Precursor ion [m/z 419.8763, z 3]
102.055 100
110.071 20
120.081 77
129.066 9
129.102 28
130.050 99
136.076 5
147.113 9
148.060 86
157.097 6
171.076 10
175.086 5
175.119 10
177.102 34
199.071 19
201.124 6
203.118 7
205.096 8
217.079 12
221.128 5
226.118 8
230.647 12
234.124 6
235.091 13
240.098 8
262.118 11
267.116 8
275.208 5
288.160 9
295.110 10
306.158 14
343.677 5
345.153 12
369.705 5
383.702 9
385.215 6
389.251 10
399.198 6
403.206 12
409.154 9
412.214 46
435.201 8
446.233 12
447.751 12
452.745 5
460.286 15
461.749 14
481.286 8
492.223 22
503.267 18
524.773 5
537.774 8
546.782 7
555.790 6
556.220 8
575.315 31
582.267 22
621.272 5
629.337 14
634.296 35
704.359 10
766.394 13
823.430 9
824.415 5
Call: EVRPFHGVTSE
How sure: probable
Precursor mass error: -6.3 ppm
Intensity explained: 59%
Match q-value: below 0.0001
Neutral mass: 1256.607 Da
Residues whose order the peaks leave open: E1-R3, P4-F5
Peak annotations: 148.06 y(1), 235.09 y(2), 435.20 y(4), 492.22 y(5), 385.22 b(3), 629.34 b(5), 766.39 b(6), 383.70 b(6)^2, 823.43 b(7), 412.21 b(7)^2, 461.75 b(8)^2, 555.79 b(10)^2, 130.05 y(1)-H2O, 217.08 y(2)-H2O, 403.21 b(7)-H2O^2, 452.75 b(8)-H2O^2, 503.27 b(9)-H2O^2, 546.78 b(10)-H2O^2, 102.06 a(1), 201.12 a(2), 129.10 GV-CO internal, 157.10 GV internal, 110.07 immonium H, 120.08 immonium F
Probable co-eluting peptide: M[+15.9949]FNFEDANKK (3+), giving 147.11 y(1), 275.21 y(2), 295.11 b(2), 389.25 y(3), 409.15 b(3), 460.29 y(4), 556.22 b(4), 575.32 y(5), 704.36 y(6)

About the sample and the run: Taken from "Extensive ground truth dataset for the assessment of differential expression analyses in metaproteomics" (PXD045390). The protease here was trypsin. Fragment spectra were generated by HCD and measured on Orbitrap Exploris 480.